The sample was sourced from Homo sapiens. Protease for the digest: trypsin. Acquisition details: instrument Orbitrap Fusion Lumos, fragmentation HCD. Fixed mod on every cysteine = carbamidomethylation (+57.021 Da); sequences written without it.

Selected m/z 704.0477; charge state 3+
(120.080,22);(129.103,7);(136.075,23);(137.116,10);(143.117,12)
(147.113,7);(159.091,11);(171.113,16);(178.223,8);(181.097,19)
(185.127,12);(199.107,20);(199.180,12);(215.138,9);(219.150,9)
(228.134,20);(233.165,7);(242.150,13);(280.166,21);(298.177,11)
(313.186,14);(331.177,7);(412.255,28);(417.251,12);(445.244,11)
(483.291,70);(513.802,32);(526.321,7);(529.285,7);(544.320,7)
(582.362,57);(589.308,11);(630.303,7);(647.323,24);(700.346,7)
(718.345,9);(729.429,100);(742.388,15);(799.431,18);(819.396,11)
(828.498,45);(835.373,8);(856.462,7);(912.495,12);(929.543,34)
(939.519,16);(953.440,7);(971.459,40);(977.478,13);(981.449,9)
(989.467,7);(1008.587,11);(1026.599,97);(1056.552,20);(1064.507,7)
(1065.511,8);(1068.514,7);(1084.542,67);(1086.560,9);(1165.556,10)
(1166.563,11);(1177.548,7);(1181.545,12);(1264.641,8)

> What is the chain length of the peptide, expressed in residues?
It contains 20 residues.

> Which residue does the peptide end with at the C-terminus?
Residue: arginine (R).

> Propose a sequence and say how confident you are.
IK(+8)AEYEGDGIPTVFVAVAGR(+10) [secure]

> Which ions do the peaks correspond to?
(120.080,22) imm. F;(129.103,7) unknown;(136.075,23) imm. Y;(137.116,10) unknown;(143.117,12) int. GI-CO
(147.113,7) unknown;(159.091,11) unknown;(171.113,16) int. GI;(178.223,8) unknown;(181.097,19) int. PT-H2O
(185.127,12) y1;(199.107,20) int. PT;(199.180,12) unknown;(215.138,9) unknown;(219.150,9) unknown
(228.134,20) int. VAG;(233.165,7) unknown;(242.150,13) y2;(280.166,21) int. PTV-H2O;(298.177,11) int. PTV
(313.186,14) y3;(331.177,7) unknown;(412.255,28) y4;(417.251,12) int. VFVA;(445.244,11) int. PTVF
(483.291,70) y5;(513.802,32) y10(2+);(526.321,7) unknown;(529.285,7) unknown;(544.320,7) unknown
(582.362,57) y6;(589.308,11) unknown;(630.303,7) unknown;(647.323,24) unknown;(700.346,7) unknown
(718.345,9) unknown;(729.429,100) y7;(742.388,15) b6;(799.431,18) unknown;(819.396,11) unknown
(828.498,45) y8;(835.373,8) unknown;(856.462,7) unknown;(912.495,12) unknown;(929.543,34) y9
(939.519,16) unknown;(953.440,7) b9-H2O;(971.459,40) b9;(977.478,13) unknown;(981.449,9) unknown
(989.467,7) unknown;(1008.587,11) y10-H2O;(1026.599,97) y10;(1056.552,20) a10;(1064.507,7) unknown
(1065.511,8) unknown;(1068.514,7) unknown;(1084.542,67) b10;(1086.560,9) unknown;(1165.556,10) unknown
(1166.563,11) unknown;(1177.548,7) unknown;(1181.545,12) unknown;(1264.641,8) b12-H2O

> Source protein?
Bifunctional phosphoribosylaminoimidazole carboxylase/phosphoribosylaminoimidazole succinocarboxamide synthetase (PAICS, P22234), residues 312 to 331.

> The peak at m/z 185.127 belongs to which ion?
Identity of m/z 185.127: y1 - the last residue (R), charge 1+.

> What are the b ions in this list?
b6, b9 and b10.

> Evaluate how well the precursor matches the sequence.
The calculated m/z equals 704.0481; accordingly, the error equals -0.6 ppm.